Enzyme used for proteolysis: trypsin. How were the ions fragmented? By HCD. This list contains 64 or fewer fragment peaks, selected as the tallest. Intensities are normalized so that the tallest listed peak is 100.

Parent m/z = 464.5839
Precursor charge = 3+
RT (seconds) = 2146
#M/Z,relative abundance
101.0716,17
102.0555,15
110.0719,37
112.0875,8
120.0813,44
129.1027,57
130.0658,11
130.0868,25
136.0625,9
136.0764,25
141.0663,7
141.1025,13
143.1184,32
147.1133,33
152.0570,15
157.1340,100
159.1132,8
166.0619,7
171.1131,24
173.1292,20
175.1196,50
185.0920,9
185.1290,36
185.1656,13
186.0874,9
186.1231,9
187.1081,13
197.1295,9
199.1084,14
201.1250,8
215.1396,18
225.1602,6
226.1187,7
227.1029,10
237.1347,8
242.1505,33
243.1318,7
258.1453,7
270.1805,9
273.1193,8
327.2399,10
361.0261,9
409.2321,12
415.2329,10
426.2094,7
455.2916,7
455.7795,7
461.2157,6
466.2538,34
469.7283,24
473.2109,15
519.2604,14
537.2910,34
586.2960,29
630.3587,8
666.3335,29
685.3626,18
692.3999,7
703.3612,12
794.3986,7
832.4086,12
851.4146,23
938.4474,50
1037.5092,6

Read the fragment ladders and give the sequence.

With a charge of 3+, the precursor at m/z 464.5839 amounts to 1390.730 Da as a neutral molecule.

y series read C-terminus first; origin at water plus a proton (19.018):
y1 175.1196: +156.1018 = R
y3 409.2321: +234.1125 = possibly A + Y, or F + S, or H + P (order not shown)
y4 466.2538: +57.0217 = G
y5 537.2910: +71.0372 = A
y6 666.3335: +129.0425 = E
y7 794.3986: +128.0651 = Q
y8 851.4146: +57.0160 = G
y9 938.4474: +87.0328 = S
y10 1037.5092: +99.0618 = V
Step from the last y ion to MH+: 354.23 = an open gap

For the b series, read from the N-terminus and start from a proton (1.007):
b2 185.1290: +184.1217 = possibly A + L/I (order not shown)
b3 242.1505: +57.0215 = G

b 242.1505 plus y 1037.5092 differs from the neutral mass plus two protons by 113.08 = L/I

Partial sequence: [184.1217]GLVSGQEAG[234.1125]R. Each L may be isoleucine.

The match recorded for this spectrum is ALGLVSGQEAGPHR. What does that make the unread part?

- AL: calculated 184.121, observed 184.1217
- PH: calculated 234.112, observed 234.1125
The whole peptide comes to 1390.732 Da, against 1390.730 measured.

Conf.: 99%
Assignments: Q immonium at 101.0716, E immonium at 102.0555, H immonium at 110.0719, R-NH3 immonium at 112.0875, int(LG-CO) at 143.1184, a2 at 157.1340, int(VS-CO) at 159.1132, int(LG) at 171.1131, y1 at 175.1196, b2 at 185.1290, int(GQ) at 186.0874, int(VS) at 187.1081, int(AGP) at 226.1187, b3 at 242.1505, int(GLV) at 270.1805, int(SGQ) at 273.1193, y3 at 409.2321, y8++ at 426.2094, y9-NH3++ at 461.2157, y4 at 466.2538, y9++ at 469.7283, y10++ at 519.2604, y5 at 537.2910, y6 at 666.3335, y7 at 794.3986, y8 at 851.4146, y9 at 938.4474, y10 at 1037.5092